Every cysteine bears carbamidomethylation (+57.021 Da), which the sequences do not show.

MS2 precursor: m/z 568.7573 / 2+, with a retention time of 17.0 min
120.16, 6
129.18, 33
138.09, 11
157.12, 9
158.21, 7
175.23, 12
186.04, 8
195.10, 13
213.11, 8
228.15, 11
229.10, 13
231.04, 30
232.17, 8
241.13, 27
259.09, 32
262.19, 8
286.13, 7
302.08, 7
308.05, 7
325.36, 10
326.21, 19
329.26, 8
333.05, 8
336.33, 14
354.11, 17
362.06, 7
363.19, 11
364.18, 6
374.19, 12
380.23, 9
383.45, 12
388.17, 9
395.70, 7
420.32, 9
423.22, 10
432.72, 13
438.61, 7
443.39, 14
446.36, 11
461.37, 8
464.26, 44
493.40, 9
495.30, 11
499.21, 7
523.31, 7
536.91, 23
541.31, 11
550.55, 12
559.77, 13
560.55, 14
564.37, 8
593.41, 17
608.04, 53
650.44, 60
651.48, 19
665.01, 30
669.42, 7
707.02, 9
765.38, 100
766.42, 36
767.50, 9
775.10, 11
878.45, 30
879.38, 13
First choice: EEIDGETTSR
Posterior probability: 0.99
Other candidates: none in contention
Modifications: none | Monoisotopic mass: 1135.4993 Da | Intensity explained: 48% | Bond coverage: 8 of 9 | Species: Methylorubrum extorquens
Peak assignments: 157.12 (y1-H2O) | 175.23 (y1) | 231.04 (a2) | 241.13 (b2-H2O) | 259.09 (b2) | 262.19 (y2) | 354.11 (b3-H2O) | 363.19 (y3) | 383.45 (y7++) | 464.26 (y4) | 559.77 (prec-H2O++) | 593.41 (y5) | 650.44 (y6) | 651.48 (y6 13C) | 765.38 (y7) | 766.42 (y7 13C) | 878.45 (y8) | 879.38 (y8 13C)

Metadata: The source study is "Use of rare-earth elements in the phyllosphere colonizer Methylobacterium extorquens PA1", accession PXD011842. The biological material was derived from Methylorubrum extorquens PA1. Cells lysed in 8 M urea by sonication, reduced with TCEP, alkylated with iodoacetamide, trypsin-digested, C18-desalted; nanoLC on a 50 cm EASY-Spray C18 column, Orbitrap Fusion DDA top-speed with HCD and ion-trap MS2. Sample conditions: strain: PA1; material: bacterial cells. enzyme=trypsin. Precursors were fragmented using HCD; instrument: Orbitrap Fusion. Fragment masses are of low resolution, good to about 0.5 m/z.